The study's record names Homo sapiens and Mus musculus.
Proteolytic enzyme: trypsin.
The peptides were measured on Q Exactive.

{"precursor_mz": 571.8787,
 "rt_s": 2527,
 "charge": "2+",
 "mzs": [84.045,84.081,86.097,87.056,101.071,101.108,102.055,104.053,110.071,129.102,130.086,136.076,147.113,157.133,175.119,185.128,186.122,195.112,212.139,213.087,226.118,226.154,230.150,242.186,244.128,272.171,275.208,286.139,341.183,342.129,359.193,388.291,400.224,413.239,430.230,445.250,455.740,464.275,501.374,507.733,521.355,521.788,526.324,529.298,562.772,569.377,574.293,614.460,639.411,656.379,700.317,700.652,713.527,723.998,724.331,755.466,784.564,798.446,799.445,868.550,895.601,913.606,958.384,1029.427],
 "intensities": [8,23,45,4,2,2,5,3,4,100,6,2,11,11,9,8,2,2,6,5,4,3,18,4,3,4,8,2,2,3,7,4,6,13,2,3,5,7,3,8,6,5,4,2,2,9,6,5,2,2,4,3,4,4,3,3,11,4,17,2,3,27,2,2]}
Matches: {"TKEAVLLLKK": 0.99}
Modifications: none | Elemental formula: C53H99N13O14 | Explained intensity: 65% | Cleavages seen: 9 of 9 | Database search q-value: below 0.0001 | Organism: Homo sapiens
Assigned peaks: 84.045 = imm(E-H2O) | 84.081 = imm(K-NH3) | 86.097 = imm(L/I) | 101.108 = imm(K) | 102.055 = imm(E) | 129.102 = y1-H2O | 130.086 = y1-NH3 | 147.113 = y1 | 212.139 = b2-H2O | 230.150 = b2 | 275.208 = y2 | 341.183 = b3-H2O | 359.193 = b3 | 388.291 = y3 | 413.239 = internal EAVL | 430.230 = b4 | 501.374 = y4 | 521.355 = y9++ | 529.298 = b5 | 614.460 = y5 | 713.527 = y6 | 755.466 = b7 | 784.564 = y7 | 868.550 = b8 | 895.601 = y8-H2O | 913.606 = y8